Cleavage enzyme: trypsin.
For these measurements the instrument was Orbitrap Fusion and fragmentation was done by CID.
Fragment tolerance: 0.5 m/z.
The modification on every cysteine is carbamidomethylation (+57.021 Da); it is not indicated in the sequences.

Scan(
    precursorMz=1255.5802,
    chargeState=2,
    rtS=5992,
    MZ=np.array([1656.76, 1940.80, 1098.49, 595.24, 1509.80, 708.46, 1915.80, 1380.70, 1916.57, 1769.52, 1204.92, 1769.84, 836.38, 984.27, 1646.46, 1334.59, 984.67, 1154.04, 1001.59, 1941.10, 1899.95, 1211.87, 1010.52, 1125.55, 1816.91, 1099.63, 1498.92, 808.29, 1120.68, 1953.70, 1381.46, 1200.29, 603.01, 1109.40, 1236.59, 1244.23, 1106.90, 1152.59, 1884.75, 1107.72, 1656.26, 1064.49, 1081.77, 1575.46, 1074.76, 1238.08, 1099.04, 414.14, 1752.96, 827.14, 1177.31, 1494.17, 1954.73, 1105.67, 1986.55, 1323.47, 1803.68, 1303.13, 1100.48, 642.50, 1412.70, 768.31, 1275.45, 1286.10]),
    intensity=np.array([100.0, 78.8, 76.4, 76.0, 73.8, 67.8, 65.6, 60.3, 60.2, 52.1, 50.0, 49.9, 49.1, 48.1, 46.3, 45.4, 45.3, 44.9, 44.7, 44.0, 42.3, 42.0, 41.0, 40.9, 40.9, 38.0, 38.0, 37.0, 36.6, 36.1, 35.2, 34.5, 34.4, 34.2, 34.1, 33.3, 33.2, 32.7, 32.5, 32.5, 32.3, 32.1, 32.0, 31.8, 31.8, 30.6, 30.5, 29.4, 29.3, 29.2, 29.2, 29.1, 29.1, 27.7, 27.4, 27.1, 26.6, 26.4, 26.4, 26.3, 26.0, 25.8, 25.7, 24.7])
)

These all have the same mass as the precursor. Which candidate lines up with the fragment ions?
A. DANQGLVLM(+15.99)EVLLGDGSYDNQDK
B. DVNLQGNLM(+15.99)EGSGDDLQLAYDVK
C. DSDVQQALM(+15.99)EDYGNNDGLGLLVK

Answer: B, DVNLQGNLM(+15.99)EGSGDDLQLAYDVK. Looking at matched b and y ions, we get 4 for A, 14 for B and 3 for C.

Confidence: 99%
What each peak is: 414.14 a(4); 595.24 y(5); 708.46 y(6); 836.38 y(7); 1001.59 b(9); 1064.49 y(9); 1236.59 y(11); 1323.47 y(12); 1380.70 y(13); 1509.80 y(14); 1656.76 y(15); 1752.96 y(16)-NH3; 1769.84 y(16); 1915.80 b(18); 1940.80 y(18)